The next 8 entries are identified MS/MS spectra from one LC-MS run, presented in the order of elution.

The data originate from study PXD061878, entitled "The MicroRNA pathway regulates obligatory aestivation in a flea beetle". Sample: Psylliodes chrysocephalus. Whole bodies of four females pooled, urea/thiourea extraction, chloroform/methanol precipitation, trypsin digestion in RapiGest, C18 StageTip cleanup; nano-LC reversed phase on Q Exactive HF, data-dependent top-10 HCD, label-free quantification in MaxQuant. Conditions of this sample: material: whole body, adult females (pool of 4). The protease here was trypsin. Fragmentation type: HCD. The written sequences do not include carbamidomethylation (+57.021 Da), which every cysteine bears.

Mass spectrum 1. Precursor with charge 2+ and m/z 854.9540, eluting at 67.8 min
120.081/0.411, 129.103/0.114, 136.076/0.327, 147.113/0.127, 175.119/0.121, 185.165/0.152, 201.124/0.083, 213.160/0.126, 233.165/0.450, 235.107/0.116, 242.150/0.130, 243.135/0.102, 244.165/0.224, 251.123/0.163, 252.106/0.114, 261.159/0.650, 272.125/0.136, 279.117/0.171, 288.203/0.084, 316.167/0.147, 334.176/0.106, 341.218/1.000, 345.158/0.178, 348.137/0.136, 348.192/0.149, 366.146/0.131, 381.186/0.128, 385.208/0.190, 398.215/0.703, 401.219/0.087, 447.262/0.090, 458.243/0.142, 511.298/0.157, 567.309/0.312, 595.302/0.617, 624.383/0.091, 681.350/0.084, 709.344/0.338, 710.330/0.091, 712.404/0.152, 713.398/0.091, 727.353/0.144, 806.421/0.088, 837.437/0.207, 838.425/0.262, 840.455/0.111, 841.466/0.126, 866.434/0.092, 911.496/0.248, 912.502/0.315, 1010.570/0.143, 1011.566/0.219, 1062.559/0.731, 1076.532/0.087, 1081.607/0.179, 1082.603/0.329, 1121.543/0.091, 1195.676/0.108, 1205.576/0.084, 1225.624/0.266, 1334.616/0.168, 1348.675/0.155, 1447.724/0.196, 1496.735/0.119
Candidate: MFSFLAVAQGSVQPPK selected as M+2
Probability correct: 99%
Annotation: 120.081 imm F, 129.103 y1-H2O, 147.113 y1, 242.150 int AVA, 244.165 y2, 251.123 a2, 279.117 b2, 341.218 y3, 348.137 b3-H2O, 348.192 int SFL, 366.146 b3, 712.404 y7, 840.455 y8, 841.466 y8 isotope, 911.496 y9, 912.502 y9 isotope, 1010.570 y10, 1011.566 y10 isotope, 1081.607 y11, 1082.603 y11 isotope, 1121.543 b11-H2O, 1348.675 b13-H2O

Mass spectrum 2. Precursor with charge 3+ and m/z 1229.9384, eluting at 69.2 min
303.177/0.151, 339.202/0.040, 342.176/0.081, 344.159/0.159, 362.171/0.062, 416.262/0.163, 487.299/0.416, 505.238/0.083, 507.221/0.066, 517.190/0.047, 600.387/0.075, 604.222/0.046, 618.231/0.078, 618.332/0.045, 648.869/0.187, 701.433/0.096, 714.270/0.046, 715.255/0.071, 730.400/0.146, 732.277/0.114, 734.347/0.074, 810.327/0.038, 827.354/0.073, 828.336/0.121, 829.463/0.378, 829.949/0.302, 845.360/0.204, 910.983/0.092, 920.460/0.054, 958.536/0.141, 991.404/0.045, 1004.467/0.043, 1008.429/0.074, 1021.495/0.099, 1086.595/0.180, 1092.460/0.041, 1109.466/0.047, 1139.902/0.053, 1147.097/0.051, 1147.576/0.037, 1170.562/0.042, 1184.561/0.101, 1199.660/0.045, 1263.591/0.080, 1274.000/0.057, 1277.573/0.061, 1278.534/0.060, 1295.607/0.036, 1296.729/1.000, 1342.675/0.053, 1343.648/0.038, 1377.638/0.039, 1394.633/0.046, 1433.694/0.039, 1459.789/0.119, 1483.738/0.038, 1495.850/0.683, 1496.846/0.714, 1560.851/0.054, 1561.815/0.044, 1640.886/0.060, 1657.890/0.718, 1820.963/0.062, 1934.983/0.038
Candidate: ASDENSQIYTSVVQTQNYPTYPIQEQTIALQR selected as M+2
Probability correct: 90%
Annotation: 303.177 y2, 339.202 int PIQ, 344.159 int TQN, 362.171 int YPT, 416.262 y3, 487.299 y4, 507.221 int TQNY, 517.190 b5, 600.387 y5, 604.222 b6, 648.869 y11^2+, 701.433 y6, 714.270 b7-H2O, 715.255 b7-NH3, 730.400 y12^2+, 732.277 b7, 827.354 b8-H2O, 828.336 b8-NH3, 829.463 y14^2+, 845.360 b8, 910.983 y15^2+, 958.536 y8, 991.404 b9-NH3, 1008.429 b9, 1086.595 y9, 1092.460 b10-NH3, 1109.466 b10, 1199.660 y10, 1277.573 b12-H2O, 1278.534 b12-NH3, 1296.729 y11, 1377.638 b13-NH3, 1394.633 b13, 1459.789 y12, 1560.851 y13, 1640.886 y14-NH3, 1657.890 y14, 1820.963 y15, 1934.983 y16

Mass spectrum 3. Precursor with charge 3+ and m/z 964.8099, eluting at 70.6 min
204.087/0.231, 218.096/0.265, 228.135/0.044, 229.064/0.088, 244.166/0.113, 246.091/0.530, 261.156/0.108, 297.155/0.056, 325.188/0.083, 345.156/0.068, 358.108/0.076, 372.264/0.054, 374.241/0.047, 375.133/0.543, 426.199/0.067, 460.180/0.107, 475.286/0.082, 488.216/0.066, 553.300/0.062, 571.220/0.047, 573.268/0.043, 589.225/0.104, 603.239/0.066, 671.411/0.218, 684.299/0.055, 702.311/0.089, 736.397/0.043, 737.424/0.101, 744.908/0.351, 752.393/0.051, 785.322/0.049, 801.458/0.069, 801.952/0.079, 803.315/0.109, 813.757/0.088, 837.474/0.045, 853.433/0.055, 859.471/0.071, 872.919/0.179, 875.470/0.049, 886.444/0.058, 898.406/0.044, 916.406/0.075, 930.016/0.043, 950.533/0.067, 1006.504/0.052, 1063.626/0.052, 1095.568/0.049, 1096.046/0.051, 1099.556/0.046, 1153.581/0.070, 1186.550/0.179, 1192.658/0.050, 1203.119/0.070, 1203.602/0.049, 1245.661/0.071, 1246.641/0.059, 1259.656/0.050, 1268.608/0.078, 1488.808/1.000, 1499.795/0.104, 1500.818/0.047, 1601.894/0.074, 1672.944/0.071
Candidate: NMEIDVEDSWAIPAQELNVTTYKPK selected as M+1
Probability correct: 99%
Annotation: 218.096 a2, 228.135 int LN, 229.064 b2-NH3, 244.166 y2, 246.091 b2, 297.155 int PAQ, 345.156 int SWA, 358.108 b3-NH3, 372.264 y3, 375.133 b3, 426.199 int PAQE, 460.180 int DSWA, 488.216 b4, 603.239 b5, 684.299 b6-H2O, 702.311 b6, 736.397 y13-NH3^2+, 737.424 y6, 744.908 y13^2+, 801.458 y14^2+, 930.016 y16^2+, 950.533 y8, 1063.626 y9, 1095.568 y19^2+, 1192.658 y10, 1488.808 y13, 1601.894 y14, 1672.944 y15

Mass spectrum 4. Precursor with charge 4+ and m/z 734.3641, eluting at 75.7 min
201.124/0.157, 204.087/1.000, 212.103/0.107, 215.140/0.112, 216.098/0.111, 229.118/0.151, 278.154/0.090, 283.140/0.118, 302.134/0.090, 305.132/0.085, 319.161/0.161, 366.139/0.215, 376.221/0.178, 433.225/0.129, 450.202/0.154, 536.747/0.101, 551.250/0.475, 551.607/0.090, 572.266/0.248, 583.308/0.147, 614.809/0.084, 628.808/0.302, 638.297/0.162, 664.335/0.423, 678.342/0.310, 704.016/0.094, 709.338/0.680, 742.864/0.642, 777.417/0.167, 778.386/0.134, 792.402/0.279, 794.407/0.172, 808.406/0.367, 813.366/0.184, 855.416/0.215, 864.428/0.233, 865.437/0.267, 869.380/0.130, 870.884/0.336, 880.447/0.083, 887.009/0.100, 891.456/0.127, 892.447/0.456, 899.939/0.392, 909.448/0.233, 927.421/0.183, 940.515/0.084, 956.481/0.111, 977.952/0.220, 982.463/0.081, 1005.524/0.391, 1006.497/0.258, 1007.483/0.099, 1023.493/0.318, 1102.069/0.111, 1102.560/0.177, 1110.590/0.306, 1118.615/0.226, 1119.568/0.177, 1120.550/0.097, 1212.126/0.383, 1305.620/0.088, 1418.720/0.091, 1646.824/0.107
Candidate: APDVSLPNALTIDFETEHLCFADAGTK selected as M+2
Probability correct: 90%
Annotation: 283.140 int PNA, 302.134 int DVS, 376.221 y4, 583.308 b6, 709.338 y7, 794.407 b8, 813.366 y14^2+, 865.437 b9, 869.380 y8, 870.884 y15^2+, 927.421 y16^2+, 977.952 y17^2+, 982.463 y9, 1023.493 b19-H2O^2+, 1305.620 b24-H2O^2+

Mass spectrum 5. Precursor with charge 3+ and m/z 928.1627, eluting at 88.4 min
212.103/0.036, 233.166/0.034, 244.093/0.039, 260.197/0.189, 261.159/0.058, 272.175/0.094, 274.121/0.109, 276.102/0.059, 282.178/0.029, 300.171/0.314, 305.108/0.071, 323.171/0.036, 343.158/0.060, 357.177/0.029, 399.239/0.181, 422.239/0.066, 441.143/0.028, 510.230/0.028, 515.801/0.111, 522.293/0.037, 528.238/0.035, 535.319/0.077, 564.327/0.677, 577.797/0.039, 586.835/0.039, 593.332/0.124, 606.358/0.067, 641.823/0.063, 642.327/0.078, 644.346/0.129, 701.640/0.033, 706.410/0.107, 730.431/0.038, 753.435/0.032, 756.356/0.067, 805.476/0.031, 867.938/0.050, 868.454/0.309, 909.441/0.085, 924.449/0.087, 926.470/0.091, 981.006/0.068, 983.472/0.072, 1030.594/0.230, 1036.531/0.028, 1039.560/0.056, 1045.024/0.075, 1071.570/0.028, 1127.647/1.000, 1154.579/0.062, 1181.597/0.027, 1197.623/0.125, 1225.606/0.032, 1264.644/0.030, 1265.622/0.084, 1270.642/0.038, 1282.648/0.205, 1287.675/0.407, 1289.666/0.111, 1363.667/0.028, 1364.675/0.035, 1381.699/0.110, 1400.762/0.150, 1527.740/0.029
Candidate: LWVLDNGQLDAGVICPPQVLAFDLK selected as M+1
Probability correct: 99%
Annotation: 244.093 int DAG, 260.197 y2, 272.175 a2, 274.121 int IC, 300.171 b2, 323.171 int PPQ, 357.177 int QLD, 399.239 b3, 422.239 int PPQV, 515.801 y9^2+, 522.293 y4, 564.327 y10^2+, 593.332 y5, 606.358 int PPQVLA, 644.346 y11^2+, 706.410 y6, 805.476 y7, 909.441 b8-NH3, 926.470 b8, 1030.594 y9, 1039.560 b9, 1127.647 y10, 1154.579 b10, 1197.623 a11, 1225.606 b11, 1264.644 b12-H2O, 1265.622 b12-NH3, 1270.642 y11-NH3, 1282.648 b12, 1287.675 y11, 1364.675 b13-NH3, 1381.699 b13, 1400.762 y12

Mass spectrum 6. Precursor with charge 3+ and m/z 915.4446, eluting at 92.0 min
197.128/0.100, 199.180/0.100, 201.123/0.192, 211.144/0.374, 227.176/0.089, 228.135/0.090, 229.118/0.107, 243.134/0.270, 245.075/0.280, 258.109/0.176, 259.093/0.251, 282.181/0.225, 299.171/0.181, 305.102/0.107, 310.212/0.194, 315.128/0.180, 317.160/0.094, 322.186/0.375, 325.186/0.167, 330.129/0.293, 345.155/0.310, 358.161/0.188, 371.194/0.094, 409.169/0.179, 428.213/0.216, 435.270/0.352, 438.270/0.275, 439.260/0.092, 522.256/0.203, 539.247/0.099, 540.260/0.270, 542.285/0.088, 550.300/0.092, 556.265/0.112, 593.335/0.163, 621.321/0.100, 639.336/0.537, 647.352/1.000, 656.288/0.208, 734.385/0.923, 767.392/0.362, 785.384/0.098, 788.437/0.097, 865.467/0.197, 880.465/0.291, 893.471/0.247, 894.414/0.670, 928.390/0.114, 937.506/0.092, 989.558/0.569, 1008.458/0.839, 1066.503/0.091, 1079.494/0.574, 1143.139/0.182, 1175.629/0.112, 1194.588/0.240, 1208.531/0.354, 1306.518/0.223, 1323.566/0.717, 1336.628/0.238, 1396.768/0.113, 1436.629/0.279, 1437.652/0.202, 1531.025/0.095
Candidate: EEAPLVQLGQELLDEANCSPDLFR selected as M+1
Probability correct: 98%
Annotation: 199.180 int LL-CO, 201.123 int LD-CO, 211.144 int PL, 227.176 int LL, 228.135 int VQ, 229.118 int LD, 243.134 int EL, 245.075 int DE, 258.109 int QE, 259.093 b2, 282.181 int APL, 299.171 int QLG, 310.212 int PLV, 315.128 int GQE, 322.186 y2, 330.129 b3, 358.161 int LDE, 371.194 int QEL, 409.169 b4-H2O, 428.213 int LGQE, 435.270 y3, 438.270 int PLVQ, 522.256 b5-H2O, 540.260 b5, 550.300 y4, 621.321 b6-H2O, 639.336 b6, 647.352 y5, 734.385 y6, 767.392 b7, 880.465 b8, 894.414 y7, 937.506 b9, 1008.458 y8, 1079.494 y9, 1194.588 b11, 1208.531 y10, 1306.518 y11-NH3, 1323.566 y11, 1436.629 y12

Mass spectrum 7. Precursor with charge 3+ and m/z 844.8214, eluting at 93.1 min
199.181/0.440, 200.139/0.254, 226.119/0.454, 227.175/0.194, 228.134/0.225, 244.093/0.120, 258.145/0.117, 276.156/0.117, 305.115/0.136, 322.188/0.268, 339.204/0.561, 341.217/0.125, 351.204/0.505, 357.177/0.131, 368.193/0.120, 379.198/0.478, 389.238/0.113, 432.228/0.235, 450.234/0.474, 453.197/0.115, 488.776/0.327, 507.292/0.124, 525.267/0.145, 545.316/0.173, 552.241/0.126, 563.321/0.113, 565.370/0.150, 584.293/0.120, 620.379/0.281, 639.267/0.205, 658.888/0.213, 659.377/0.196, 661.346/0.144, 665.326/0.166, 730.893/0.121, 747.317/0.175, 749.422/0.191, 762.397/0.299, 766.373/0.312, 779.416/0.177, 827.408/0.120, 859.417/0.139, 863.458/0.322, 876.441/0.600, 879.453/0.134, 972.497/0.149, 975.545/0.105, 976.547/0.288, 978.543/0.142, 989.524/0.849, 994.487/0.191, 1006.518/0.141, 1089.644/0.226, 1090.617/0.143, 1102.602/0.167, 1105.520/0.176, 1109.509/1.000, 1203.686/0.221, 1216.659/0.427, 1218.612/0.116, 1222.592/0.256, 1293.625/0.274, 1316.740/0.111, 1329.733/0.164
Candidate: LIPQLPALENLLNILNTNSAIEK selected as M+1
Probability correct: 95%
Annotation: 199.181 a2, 227.175 b2, 258.145 y2-H2O, 276.156 y2, 339.204 int IPQ, 341.217 int NLL, 357.177 int LEN, 389.238 y3, 507.292 int PQLPA, 525.267 int PALEN, 565.370 b5, 620.379 int PQLPAL, 661.346 y6, 762.397 y7, 859.417 y8-NH3, 876.441 y8, 972.497 y9-NH3, 989.524 y9, 1102.602 y10, 1216.659 y11, 1329.733 y12

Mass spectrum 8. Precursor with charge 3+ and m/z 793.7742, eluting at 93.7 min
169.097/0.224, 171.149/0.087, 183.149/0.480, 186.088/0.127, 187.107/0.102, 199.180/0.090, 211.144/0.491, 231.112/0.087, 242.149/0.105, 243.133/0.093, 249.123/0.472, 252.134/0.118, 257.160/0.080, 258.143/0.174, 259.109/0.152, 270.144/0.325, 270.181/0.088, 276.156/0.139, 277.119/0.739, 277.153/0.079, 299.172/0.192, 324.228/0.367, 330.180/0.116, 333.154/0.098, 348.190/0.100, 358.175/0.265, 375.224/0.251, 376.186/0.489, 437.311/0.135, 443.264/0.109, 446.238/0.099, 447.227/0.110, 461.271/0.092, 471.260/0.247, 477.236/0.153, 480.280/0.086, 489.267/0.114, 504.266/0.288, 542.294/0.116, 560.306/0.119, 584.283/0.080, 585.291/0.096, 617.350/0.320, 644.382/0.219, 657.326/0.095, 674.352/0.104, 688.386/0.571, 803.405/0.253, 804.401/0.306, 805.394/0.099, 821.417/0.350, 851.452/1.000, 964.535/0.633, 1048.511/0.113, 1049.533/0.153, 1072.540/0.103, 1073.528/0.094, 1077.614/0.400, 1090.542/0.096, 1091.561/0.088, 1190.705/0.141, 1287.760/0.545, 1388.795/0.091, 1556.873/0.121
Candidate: EFVIANFPATPLLLYALEVEK selected as M+2
Probability correct: 99%
Annotation: 169.097 int PA, 183.149 int PL-CO, 186.088 int AN, 211.144 int PL, 243.133 int LE, 249.123 a2, 252.134 int PAT-H2O, 258.143 y2-H2O, 259.109 b2-H2O, 270.144 int PAT, 276.156 y2, 277.119 b2, 277.153 int LY, 299.172 int IAN, 324.228 int PLL, 333.154 int ANF, 348.190 a3, 358.175 b3-H2O, 375.224 y3, 376.186 b3, 437.311 int PLLL, 446.238 int IANF, 471.260 b4-H2O, 477.236 int YALE, 480.280 int PATPL, 489.267 b4, 504.266 y4, 542.294 b5-H2O, 560.306 b5, 617.350 y5, 644.382 y11^2+, 657.326 b6-NH3, 674.352 b6, 688.386 y6, 803.405 b7-H2O, 804.401 b7-NH3, 821.417 b7, 851.452 y7, 964.535 y8, 1072.540 b10-H2O, 1073.528 b10-NH3, 1077.614 y9, 1090.542 b10, 1190.705 y10, 1287.760 y11, 1388.795 y12, 1556.873 y14